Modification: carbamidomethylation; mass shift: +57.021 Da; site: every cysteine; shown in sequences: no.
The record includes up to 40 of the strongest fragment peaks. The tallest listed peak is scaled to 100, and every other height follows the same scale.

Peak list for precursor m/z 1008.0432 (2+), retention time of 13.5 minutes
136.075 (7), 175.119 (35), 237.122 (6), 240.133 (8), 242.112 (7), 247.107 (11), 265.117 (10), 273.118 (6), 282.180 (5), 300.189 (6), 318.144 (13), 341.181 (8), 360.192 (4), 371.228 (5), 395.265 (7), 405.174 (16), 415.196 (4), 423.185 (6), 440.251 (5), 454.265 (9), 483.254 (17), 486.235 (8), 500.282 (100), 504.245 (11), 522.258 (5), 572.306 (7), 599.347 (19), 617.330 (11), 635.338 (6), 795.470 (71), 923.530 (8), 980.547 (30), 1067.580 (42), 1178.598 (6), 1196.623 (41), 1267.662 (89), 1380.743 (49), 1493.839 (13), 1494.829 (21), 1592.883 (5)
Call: YTASVLIAESGQPVVPLDR (prob. 0.99)
Modifications: none
Calculated monoisotopic mass: 2014.0735 Da
Mass error: -0.8 ppm
Explained intensity: 88%
Bonds covered: 13 of 18
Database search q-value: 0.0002
Neutral mass: 2014.072 Da
Order not fixed by the main ion series: Y1-T2, A3-S4, P13-V14, P16-D18
Labelled peaks: imm Y 136.075 | y1 175.119 | a2 237.122 | b2-H2O 247.107 | b2 265.117 | y2-NH3 273.118 | internal SVL-H2O 282.180 | internal SVL 300.189 | b3-H2O 318.144 | internal ASVL 371.228 | b4-H2O 405.174 | b4 423.185 | y4-NH3 483.254 | y4 500.282 | b5-H2O 504.245 | b5 522.258 | y5 599.347 | b6-H2O 617.330 | b6 635.338 | y7 795.470 | y8 923.530 | y9 980.547 | y10 1067.580 | y11 1196.623 | y12 1267.662 | y13 1380.743 | y14 1493.839 | y15 1592.883

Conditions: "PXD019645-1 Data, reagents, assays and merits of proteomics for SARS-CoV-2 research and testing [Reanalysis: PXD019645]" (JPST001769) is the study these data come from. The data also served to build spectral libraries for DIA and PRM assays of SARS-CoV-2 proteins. Protein cleavage by trypsin. Source instrument: Orbitrap Fusion Lumos.